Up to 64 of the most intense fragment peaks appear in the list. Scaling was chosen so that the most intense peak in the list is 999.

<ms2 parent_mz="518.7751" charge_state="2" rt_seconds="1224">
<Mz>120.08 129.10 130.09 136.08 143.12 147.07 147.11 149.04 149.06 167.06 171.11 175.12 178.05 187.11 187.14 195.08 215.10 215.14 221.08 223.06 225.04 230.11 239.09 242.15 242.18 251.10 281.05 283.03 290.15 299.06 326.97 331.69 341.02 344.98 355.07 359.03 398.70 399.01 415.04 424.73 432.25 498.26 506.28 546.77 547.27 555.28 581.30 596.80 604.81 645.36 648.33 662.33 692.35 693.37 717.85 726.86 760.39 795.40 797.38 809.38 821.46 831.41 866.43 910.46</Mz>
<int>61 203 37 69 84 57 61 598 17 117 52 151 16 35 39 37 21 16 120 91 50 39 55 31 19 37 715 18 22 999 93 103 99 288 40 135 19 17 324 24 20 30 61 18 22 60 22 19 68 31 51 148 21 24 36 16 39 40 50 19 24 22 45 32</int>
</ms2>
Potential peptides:
* GLAFTDKER, 90%
Elemental formula: C45H73N13O15 | Precursor mass error: +0.7 ppm | Precursor neutral mass: 1035.536 Da
Fragment assignments: F immonium = 120.08, a2 = 143.12, b2 = 171.11, y1 = 175.12, b3 = 242.15, y3 = 432.25, y4 = 547.27, y5 = 648.33, y6 = 795.40, y7 = 866.43

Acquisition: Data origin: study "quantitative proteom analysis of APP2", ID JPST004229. The sample derives from Arabidopsis thaliana. Peptides were produced with trypsin as the protease. Spectra were acquired by HCD fragmentation; the instrument was Orbitrap Exploris 480.